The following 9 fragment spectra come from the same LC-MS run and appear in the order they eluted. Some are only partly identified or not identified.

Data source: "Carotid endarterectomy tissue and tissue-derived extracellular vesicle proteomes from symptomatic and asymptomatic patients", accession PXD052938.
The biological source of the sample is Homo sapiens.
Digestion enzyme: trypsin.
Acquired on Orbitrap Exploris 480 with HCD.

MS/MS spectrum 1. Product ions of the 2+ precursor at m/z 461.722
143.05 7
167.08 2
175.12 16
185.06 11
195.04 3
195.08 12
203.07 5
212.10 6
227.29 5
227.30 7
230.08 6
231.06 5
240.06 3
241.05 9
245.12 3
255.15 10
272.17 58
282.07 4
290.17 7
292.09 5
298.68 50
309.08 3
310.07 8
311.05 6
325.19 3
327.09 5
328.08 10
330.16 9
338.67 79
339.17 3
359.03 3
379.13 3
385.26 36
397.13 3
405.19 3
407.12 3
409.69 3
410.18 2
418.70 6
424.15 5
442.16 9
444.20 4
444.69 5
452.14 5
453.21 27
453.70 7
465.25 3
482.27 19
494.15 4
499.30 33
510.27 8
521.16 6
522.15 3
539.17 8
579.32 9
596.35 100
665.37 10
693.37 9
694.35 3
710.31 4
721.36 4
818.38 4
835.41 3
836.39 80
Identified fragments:
y1	175.12
y2	272.17
y3	385.26
y4	499.30
y5	596.35
y5++	298.68
b3	327.09
b4	424.15
y2-NH3	255.15
y4-NH3	482.27
y5-NH3	579.32
y5-NH3++	290.17
y6-NH3	693.37
b2-H2O	195.04
b3-H2O	309.08
b3-NH3	310.07
b4-NH3	407.12
b5-NH3	521.16
a2	185.06
p-NH3++	453.21
int(NP)	212.10
int(DN)	230.08
int(PNL)	325.19
Best hit: D[-18.0106]DNPNLPR
Chance of being right: 0.45
Other candidates: DD[-18.0106]NPNLPR, probability 0.45
Protein: Albumin (ALB, P02768)
Protein positions: 131-138

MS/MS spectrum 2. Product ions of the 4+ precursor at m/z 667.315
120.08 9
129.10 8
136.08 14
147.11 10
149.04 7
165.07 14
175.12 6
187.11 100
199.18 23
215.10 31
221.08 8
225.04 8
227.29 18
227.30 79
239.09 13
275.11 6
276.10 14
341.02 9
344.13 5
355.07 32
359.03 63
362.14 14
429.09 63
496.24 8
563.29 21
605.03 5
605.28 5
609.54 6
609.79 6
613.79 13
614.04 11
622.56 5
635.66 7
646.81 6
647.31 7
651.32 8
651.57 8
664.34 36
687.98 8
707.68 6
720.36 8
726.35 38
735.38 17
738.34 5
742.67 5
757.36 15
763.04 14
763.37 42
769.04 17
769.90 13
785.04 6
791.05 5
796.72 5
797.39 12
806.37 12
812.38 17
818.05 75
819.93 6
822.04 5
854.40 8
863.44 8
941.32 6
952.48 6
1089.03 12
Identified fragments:
y1	147.11
y12++	720.36
y13++	769.90
y16++	952.48
y19++	1089.03
y19+++	726.35
y20+++	769.04
y21+++	818.05
y21++++	613.79
b2	215.10
b3	362.14
y1-H2O	129.10
b3-H2O	344.13
a2	187.11
p-CH4SO++++	651.32
y21++++ iso1	614.04
p-CH4SO++++ iso1	651.57
Best hit: DVM[+15.9949]QGTDEHVVC[+57.0215]KVQHPN[+0.9840]GNKEK
Chance of being right: 0.35
Other candidates: DVM[+15.9949]QGTDEHVVC[+57.0215]KVQHPNGN[+0.9840]KEK, probability 0.10; DVM[+15.9949]QGTDEHVVC[+57.0215]KVQ[+0.9840]HPNGNKEK, probability 0.05; something unlisted, probability 0.50

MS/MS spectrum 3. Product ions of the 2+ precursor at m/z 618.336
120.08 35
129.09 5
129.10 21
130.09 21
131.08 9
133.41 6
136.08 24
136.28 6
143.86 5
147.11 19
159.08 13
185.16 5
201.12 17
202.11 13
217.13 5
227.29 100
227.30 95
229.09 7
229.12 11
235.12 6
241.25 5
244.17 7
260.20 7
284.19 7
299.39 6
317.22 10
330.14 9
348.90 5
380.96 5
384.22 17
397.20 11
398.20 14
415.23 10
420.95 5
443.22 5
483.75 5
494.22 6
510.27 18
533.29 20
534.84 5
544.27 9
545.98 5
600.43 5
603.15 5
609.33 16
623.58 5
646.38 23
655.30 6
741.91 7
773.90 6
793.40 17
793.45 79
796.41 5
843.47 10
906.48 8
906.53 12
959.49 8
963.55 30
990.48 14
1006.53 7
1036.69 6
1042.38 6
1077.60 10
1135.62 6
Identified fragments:
y1	147.11
y2	260.20
y3	317.22
y5	533.29
y6	646.38
y7	793.45
y8	906.53
y9	963.55
y10	1077.60
b2	159.08
b4	330.14
b5	443.22
y1-H2O	129.10
y1-NH3	130.09
a2	131.08
a5	415.23
p-H2O++	609.33
int(GNG)	229.09
imm(F)	120.08
Best hit: TGNGLFLSEGLK
Chance of being right: 0.99
Molecular formula: C55H90N14O18
Protein: Alpha-1-antitrypsin (SERPINA1, P01009)
Protein positions: 138-149
Peptide ends: one end was not made by the enzyme
Stretches of unproven order: T1-G2, S8-E9

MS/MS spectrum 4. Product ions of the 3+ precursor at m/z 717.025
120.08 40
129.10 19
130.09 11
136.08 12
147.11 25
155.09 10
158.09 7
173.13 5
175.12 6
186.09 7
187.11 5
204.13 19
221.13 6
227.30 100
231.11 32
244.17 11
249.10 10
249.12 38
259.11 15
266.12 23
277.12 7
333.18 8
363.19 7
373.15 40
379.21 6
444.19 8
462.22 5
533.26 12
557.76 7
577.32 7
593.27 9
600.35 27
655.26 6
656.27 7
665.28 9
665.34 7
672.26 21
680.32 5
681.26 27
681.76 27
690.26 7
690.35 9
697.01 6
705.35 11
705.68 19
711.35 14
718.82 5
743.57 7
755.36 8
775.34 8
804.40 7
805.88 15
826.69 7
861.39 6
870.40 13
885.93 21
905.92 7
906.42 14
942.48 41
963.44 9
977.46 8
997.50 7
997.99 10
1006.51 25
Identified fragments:
y1	175.12
y5	600.35
y12++	690.35
y14++	804.40
y15++	885.93
y16++	942.48
y17++	1006.51
b2	266.12
b3	379.21
b12++	718.82
y1-NH3	158.09
y17-H2O++	997.50
y17-NH3++	997.99
b2-NH3	249.10
p-NH3+++	711.35
imm(Y)	136.08
Best hit: HQLYIDETVNSNIPTNLR, carrying a sodium ion in place of a proton (+21.982 Da) at an undetermined site
Chance of being right: 0.35
Other candidates: something unlisted, probability 0.65

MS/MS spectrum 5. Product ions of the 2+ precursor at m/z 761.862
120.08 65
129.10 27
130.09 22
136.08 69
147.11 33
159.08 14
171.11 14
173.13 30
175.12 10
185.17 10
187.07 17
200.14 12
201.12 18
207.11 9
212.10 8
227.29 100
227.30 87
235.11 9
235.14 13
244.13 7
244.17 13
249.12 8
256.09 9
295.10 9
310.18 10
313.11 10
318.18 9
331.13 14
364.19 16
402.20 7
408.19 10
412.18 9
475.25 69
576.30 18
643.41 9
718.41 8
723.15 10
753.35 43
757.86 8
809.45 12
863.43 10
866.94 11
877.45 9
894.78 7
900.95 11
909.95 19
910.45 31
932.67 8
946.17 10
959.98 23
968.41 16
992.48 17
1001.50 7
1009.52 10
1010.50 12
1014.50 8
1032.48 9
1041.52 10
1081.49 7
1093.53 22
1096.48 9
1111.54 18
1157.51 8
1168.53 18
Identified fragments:
y1	147.11
y5	475.25
y6	576.30
y8	863.43
y9	1010.50
y10	1111.54
b2	187.07
b3	256.09
b4	313.11
b5	412.18
y1-H2O	129.10
y1-NH3	130.09
y9-H2O	992.48
y10-H2O	1093.53
b4-H2O	295.10
a2	159.08
p-NH3++	753.35
imm(F)	120.08
Best hit: DAS[-18.0106]GVTFTWTPSSGK
Chance of being right: 0.60
Other candidates: DASGVT[-18.0106]FTWTPSSGK, probability 0.20; something unlisted, probability 0.20

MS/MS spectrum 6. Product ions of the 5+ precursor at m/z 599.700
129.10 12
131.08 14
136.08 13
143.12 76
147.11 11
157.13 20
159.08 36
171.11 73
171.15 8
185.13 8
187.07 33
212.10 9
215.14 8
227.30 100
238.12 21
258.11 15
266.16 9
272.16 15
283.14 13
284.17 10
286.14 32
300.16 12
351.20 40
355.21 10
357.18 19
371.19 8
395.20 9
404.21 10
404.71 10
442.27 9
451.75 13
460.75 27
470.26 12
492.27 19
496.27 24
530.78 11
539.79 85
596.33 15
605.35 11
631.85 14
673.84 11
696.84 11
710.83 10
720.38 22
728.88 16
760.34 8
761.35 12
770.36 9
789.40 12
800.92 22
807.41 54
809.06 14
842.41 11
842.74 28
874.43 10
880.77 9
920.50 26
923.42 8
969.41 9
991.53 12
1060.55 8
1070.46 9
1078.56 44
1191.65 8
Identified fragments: no ion series assigned
Best hit: no reliable match

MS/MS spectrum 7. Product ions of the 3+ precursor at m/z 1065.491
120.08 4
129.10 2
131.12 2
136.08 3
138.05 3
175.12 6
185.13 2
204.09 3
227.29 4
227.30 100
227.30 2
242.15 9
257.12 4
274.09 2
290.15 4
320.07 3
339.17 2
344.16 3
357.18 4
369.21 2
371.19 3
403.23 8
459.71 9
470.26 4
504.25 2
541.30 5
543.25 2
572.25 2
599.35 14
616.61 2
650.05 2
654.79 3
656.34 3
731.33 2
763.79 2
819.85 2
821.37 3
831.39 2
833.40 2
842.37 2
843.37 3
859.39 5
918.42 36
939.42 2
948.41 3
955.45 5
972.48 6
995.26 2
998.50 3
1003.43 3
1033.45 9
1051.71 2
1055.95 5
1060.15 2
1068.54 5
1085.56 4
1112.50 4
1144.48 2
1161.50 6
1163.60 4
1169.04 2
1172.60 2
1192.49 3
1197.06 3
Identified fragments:
y1	175.12
y2	290.15
y3	403.23
y5	599.35
y6	821.37
y7	918.42
y7++	459.71
y8	1033.45
y9	1161.50
y10++	654.79
y14++	819.85
b2	242.15
b3	371.19
b7	859.39
b8	972.48
b9	1085.56
b10	1172.60
y9-NH3	1144.48
y9-H2O++	572.25
y17-NH3++	1003.43
b7-NH3	842.37
b8-NH3	955.45
b9-NH3	1068.54
int(QQ)	257.12
int(PC[+119.0041])	320.07
int(SQQ)	344.16
imm(F)	120.08
Best hit: LQETSNWLLSQQQADGSFQDPC[+119.0041]PVLDR
Chance of being right: 0.90
Molecular formula: C135H208N38O48S2
Protein: Complement C4-A (C4A, P0C0L4)
Protein positions: 1100-1126
Stretches of unproven order: L1-Q2, T4-W7, A14-S17, P23-V24

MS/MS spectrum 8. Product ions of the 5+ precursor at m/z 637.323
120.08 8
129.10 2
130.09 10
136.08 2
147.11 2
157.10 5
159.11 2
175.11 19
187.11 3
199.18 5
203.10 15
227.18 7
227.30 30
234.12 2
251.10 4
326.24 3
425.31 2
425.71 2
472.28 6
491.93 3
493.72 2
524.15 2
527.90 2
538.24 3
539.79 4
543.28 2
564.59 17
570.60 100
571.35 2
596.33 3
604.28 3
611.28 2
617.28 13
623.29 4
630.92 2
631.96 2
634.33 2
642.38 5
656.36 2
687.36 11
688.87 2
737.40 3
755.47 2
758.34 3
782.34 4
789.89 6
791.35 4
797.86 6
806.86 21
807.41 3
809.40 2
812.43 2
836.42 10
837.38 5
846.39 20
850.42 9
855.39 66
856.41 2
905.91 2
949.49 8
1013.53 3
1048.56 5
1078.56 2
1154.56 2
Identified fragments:
y1	147.11
y7	807.41
y10	1078.56
y10++	539.79
y11++	596.33
y13++	688.87
y14++	737.40
y14+++	491.93
y23+++	809.40
b5	543.28
b6	656.36
b15++	789.89
y1-H2O	129.10
y1-NH3	130.09
a1	159.11
Best hit: K[+58.0055]VADALTNAVAHVDDMPNALSALSDLHAHK
Chance of being right: 0.40
Other candidates: something unlisted, probability 0.60

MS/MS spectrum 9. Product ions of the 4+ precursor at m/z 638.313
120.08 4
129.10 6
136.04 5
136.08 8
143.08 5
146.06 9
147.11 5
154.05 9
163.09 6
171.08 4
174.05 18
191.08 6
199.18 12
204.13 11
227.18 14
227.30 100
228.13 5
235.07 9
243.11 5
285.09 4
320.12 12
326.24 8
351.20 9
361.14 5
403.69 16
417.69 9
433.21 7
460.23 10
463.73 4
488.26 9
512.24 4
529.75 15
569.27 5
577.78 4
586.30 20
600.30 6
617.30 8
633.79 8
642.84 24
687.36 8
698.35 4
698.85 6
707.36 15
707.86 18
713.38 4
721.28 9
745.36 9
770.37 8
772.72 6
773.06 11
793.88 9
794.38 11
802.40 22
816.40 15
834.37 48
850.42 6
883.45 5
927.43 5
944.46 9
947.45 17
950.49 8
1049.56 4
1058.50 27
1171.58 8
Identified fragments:
y1	147.11
y2	204.13
y3	351.20
y4	488.26
y5	617.30
y6	745.36
y7	816.40
y8	944.46
y9	1058.50
y9++	529.75
y10	1171.58
y10++	586.30
y11++	642.84
y12++	707.36
y13++	802.40
y20+++	772.72
b2	235.07
b7	721.28
b7++	361.14
b8	834.37
b8++	417.69
b9	947.45
b10++	569.27
b11++	633.79
y1-H2O	129.10
y8-NH3	927.43
y8-H2O++	463.73
y10-NH3++	577.78
y12-H2O++	698.35
y12-NH3++	698.85
y13-NH3++	793.88
y14-NH3++	850.42
b2-CH4SO	171.08
b8-CH4SO	770.37
b9-CH4SO	883.45
int(LI-CO)	199.18
int(LI)	227.18
int(LN)	228.13
int(NQ)	243.11
int(W[+3.9949]E)	320.12
int(IW[+3.9949]E)	433.21
imm(F)	120.08
y12++ iso1	707.86
y20+++ iso1	773.06
y13-NH3++ iso1	794.38
Best hit: SM[+15.9949]GGKEDLIW[+3.9949]ELLNQAQEHFGK
Chance of being right: 0.90
Molecular formula: C111H172N30O37S
Protein: Serotransferrin (TF, P02787)
Protein positions: 274-295
Stretches of unproven order: S1-M2, G3-D7